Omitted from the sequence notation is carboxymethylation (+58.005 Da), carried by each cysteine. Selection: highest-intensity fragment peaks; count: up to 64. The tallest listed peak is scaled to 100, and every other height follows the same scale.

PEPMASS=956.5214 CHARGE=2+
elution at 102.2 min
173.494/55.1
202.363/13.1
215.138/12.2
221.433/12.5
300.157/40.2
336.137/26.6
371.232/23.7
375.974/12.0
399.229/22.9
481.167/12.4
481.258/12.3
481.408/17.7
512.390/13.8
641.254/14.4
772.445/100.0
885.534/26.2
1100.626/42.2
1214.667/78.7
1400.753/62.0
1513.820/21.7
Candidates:
#1 LADVLWNSQIPLLICR [99%]
Chemical formula: C87H142N22O24S; Monoisotopic mass: 1911.0288 Da; Mass error: -0.3 ppm; Explained intensity: 72%; Cleavages seen: 8 of 15; Protein: NEDD8-activating enzyme E1 regulatory subunit (Nae1, Q8VBW6); Protein positions: 139-154; Species: Mus musculus; Precursor neutral mass: 1911.028 Da; Residues the ladder does not order: L1-D3, S8-Q9, P11-I14, C15-R16
Peak annotations:
ion	m/z
b3	300.157
y2	336.137
a4	371.232
b4	399.229
y6	772.445
y7	885.534
y9	1100.626
y10	1214.667
y11	1400.753
y12	1513.820

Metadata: Sample source (organism): Mus musculus. Conditions of this sample: material: CD4+ T cells. Protease used: trypsin. Tandem mass spectra were obtained on Orbitrap Fusion.